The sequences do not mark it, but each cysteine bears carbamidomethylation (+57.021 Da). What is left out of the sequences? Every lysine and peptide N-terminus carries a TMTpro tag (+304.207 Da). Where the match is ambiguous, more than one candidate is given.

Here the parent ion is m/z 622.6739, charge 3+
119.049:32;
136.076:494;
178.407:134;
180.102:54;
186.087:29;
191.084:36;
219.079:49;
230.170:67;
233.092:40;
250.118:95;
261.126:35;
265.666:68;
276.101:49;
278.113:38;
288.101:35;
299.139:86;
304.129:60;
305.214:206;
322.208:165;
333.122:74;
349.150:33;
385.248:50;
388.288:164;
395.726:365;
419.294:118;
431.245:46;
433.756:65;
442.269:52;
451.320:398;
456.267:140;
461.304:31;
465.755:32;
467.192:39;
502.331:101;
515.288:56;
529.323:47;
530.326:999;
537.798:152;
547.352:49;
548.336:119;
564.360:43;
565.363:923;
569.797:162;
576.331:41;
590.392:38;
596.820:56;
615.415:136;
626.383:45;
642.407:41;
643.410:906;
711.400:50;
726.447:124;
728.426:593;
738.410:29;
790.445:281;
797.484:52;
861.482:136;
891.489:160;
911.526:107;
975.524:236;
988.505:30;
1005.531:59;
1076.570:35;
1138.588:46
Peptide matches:
* PQLM[Oxidation]ANYYNK (0.99)
PTMs: oxidation on M4
Formula: C72[13C]14H134N16[15N]4O23S
Monoisotopic mass: 1865.0003 Da
Matched intensity: 72%
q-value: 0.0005
Protein match: Eukaryotic translation initiation factor 3 subunit A (EIF3A, Q14152)
Taxon: Homo sapiens
Observed mass: 1865.000 Da
Order not fixed by the main ion series: P1-Q2
Interpreted peaks:
mz,ion
136.076,Y immonium
186.087,internal AN
191.084,internal M[Oxidation]A-CO
219.079,internal M[Oxidation]A
250.118,internal NY-CO
261.126,internal LM[Oxidation]
278.113,internal NY
305.214,cleaved tag
333.122,internal M[Oxidation]AN
349.150,internal ANY
451.320,y1
502.331,a2
530.326,b2
547.352,y2-H2O
548.336,y2-NH3
565.363,y2
615.415,a3
626.383,b3-NH3
643.410,b3
711.400,y3-NH3
726.447,b4-CH4SO
728.426,y3
790.445,b4
797.484,b5-CH4SO
861.482,b5
891.489,y4
911.526,b6-CH4SO
975.524,b6
988.505,y5-NH3
1005.531,y5
1076.570,y6
1138.588,b7

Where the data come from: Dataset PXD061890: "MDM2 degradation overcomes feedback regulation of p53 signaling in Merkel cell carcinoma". The specimen is from Homo sapiens. The sample was digested using trypsin. The peptide ions were fragmented by HCD; the mass spectrometer was Orbitrap Fusion Lumos.